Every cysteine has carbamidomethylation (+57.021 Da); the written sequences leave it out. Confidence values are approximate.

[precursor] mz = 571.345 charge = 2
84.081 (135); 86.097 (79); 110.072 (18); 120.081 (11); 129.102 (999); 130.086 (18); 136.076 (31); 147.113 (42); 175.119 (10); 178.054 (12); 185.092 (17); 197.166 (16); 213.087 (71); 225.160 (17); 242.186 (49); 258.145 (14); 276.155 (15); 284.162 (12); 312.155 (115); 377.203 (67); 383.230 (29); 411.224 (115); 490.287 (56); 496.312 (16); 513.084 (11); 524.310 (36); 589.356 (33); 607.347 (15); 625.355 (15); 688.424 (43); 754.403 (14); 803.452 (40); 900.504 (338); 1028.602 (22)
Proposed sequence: LKPDVVITEK
Probability: 0.99
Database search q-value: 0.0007; From protein: T-complex protein 1 subunit gamma (Cct3, P80318); Organism: Mus musculus; Observed mass: 1140.675 Da; Stretches of unproven order: none
Explained peaks: 129.102 = y1-H2O | 900.504 = y8 | 84.081 = imm(K-NH3) | 312.155 = int(PDV) | 411.224 = int(PDVV) | 86.097 = imm(L/I) | 377.203 = y3 | 490.287 = y4 | 242.186 = b2 | 688.424 = y6 | 147.113 = y1 | 803.452 = y7 | 524.310 = int(PDVVI) | 589.356 = y5 | 1028.602 = y9 | 130.086 = y1-NH3 | 225.160 = b2-NH3 | 276.155 = y2 | 625.355 = int(PDVVIT) | 258.145 = y2-H2O

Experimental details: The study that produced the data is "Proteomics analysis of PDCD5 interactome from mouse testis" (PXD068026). Sampled organism(s): Mus musculus. The sample: material: testis; genotype: wild type; extract: PDCD5 immunoprecipitate. Digestion enzyme: trypsin. Spectrometer: Q Exactive Plus. Note that fragments of known charge are reported as if singly charged.